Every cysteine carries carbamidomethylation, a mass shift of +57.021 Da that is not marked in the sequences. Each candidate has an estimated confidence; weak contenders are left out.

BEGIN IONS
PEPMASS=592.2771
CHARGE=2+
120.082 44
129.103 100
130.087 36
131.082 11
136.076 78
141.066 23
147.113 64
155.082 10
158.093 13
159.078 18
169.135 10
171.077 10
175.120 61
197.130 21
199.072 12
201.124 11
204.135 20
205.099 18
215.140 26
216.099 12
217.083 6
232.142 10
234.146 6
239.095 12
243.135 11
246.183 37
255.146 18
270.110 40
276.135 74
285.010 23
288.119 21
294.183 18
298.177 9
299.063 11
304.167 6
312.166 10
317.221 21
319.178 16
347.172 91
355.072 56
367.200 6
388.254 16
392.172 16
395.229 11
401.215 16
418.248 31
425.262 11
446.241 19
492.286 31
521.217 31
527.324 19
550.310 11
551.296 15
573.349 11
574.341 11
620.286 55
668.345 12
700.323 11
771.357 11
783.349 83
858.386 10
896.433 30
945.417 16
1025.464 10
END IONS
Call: ASELYVECGR (confidence 0.99)
Chemical formula: C49H78N14O18S
Calculated mass: 1182.5339 Da
Precursor error: +4.8 ppm
Measured neutral mass: 1182.540 Da
Stretches of unproven order: A1-S2
Peaks accounted for:
783.349 y6
136.076 immonium Y
175.120 y1
620.286 y5
270.110 b3-H2O
521.217 y4
896.433 y7
141.066 b2-H2O
288.119 b3
159.078 b2
392.172 y3
158.093 y1-NH3
131.082 a2
232.142 y2

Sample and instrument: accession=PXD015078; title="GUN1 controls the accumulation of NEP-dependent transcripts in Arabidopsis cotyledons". Sample species: Arabidopsis thaliana. Conditions of this sample: strain: Col-0; genotype: wild type; material: seedlings (cotyledons); treatment: none (no lincomycin); time: 6 days after sowing; extract: soluble protein fraction. The digestion used trypsin. Spectrometer: Q Exactive.